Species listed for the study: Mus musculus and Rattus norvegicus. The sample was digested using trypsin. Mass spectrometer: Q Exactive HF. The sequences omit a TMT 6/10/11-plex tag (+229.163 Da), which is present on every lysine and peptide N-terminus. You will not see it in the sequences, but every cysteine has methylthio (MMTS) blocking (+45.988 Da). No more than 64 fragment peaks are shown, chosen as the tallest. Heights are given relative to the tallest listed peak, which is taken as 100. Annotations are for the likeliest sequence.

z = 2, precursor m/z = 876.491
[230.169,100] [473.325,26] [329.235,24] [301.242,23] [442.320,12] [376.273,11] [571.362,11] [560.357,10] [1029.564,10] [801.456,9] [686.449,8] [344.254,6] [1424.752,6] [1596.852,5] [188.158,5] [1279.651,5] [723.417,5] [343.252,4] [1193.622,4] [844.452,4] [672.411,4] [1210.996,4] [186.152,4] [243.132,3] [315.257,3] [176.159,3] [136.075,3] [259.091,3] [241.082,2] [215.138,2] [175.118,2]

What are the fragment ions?
| m/z | ion |
|---|---|
| 376.27 | y1 |
| 473.33 | y2 |
| 560.36 | y3 |
| 723.42 | y4 |
| 329.24 | b1 |
| 442.32 | b2 |
| 571.36 | b3 |
| 672.41 | b4 |
| 801.46 | b5 |
| 1029.56 | b7 |
| 1279.65 | b9 |
| 301.24 | a1 |
| 215.14 | LE-CO internal |
| 241.08 | EE-H2O internal |
| 243.13 | LE internal |
| 259.09 | EE internal |
| 136.08 | imm(Y) |
| 230.17 | intact tag |

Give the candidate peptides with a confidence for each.
VLETEEVYSPK (prob. 0.99)

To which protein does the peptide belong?
G protein-coupled receptor kinase 5 (Grk5, Q62833, Rattus norvegicus), residues 401 to 411.

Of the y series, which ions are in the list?
y1, y2, y3 and y4.